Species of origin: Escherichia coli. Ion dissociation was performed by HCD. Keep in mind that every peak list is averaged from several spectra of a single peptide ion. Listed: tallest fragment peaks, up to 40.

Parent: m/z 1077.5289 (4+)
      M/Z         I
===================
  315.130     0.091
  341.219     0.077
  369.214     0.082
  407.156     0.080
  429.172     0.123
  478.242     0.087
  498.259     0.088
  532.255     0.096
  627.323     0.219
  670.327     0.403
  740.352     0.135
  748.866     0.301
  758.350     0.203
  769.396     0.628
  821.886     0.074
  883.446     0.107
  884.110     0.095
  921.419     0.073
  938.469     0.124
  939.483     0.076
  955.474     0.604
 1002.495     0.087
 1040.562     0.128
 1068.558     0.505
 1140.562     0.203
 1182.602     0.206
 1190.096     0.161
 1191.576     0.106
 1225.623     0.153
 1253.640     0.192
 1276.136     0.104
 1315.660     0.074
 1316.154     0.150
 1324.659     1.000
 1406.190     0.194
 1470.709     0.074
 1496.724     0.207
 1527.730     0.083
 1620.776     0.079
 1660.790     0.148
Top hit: RLGGNGDVWLNANEYPTAVEFQLTQQTLNRYPEC[Carbamidomethyl]QPK (confidence 99%)
Elemental formula: C189H288N54O60S; Explained intensity: 91%; Backbone bonds with an ion: 18 of 36; Protein's organism: Escherichia coli
What each peak is:
m/z 315.13: int ANE
m/z 369.21: int PTAV
m/z 407.16: int NEY
m/z 429.17: int NANE
m/z 478.24: b9 2+
m/z 498.26: int PTAVE
m/z 532.26: y4
m/z 627.32: b12 2+
m/z 670.33: b7
m/z 748.87: b14 2+
m/z 758.35: y6
m/z 769.40: b8
m/z 821.89: b15-NH3 2+
m/z 883.45: y22 3+
m/z 921.42: y7
m/z 938.47: y15 2+
m/z 955.47: b9
m/z 1002.50: y16 2+
m/z 1040.56: a10
m/z 1068.56: b10
m/z 1140.56: y18 2+
m/z 1182.60: b11
m/z 1190.10: y19 2+
m/z 1225.62: y20 2+
m/z 1253.64: b12
m/z 1276.14: y21 2+
m/z 1315.66: y22-H2O 2+
m/z 1316.15: y22-NH3 2+
m/z 1324.66: y22 2+
m/z 1406.19: y23 2+
m/z 1470.71: y24 2+
m/z 1496.72: b14
m/z 1527.73: y25 2+